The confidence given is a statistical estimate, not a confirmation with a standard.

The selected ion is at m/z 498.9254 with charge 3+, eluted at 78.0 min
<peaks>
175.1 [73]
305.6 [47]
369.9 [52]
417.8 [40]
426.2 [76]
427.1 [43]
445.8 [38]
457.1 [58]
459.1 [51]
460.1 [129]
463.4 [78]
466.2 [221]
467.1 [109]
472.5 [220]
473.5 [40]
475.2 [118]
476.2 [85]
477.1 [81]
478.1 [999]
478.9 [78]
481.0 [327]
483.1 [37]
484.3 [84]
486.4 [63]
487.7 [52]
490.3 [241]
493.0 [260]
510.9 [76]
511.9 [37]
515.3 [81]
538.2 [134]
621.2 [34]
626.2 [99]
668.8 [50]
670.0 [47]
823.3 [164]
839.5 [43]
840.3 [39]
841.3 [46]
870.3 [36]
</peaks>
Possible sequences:
- [TMT6plex]-SASPPSLC[Carbamidomethyl]PHGR | favoured
Marked peaks:
175.1,y1
457.1,b3-18
466.2,y4
475.2,b3
493.0,parent-18(3+)
510.9,y9(2+)
515.3,b8(2+)
626.2,y5

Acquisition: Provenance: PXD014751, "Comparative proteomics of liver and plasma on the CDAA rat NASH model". The biological material was derived from Rattus norvegicus. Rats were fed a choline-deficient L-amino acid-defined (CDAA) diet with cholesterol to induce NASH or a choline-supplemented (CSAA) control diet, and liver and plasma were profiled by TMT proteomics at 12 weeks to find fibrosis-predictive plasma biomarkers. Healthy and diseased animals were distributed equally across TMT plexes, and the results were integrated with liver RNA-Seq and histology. The sample: strain: Han Wistar (RjHan:WI); time: 12 weeks on diet; diet: CDAA and CSAA animals mixed in one TMT plex. Enzyme: trypsin. Acquisition: CID on Orbitrap Fusion Lumos. Fragments were measured at unit resolution, so match them within 0.5 m/z.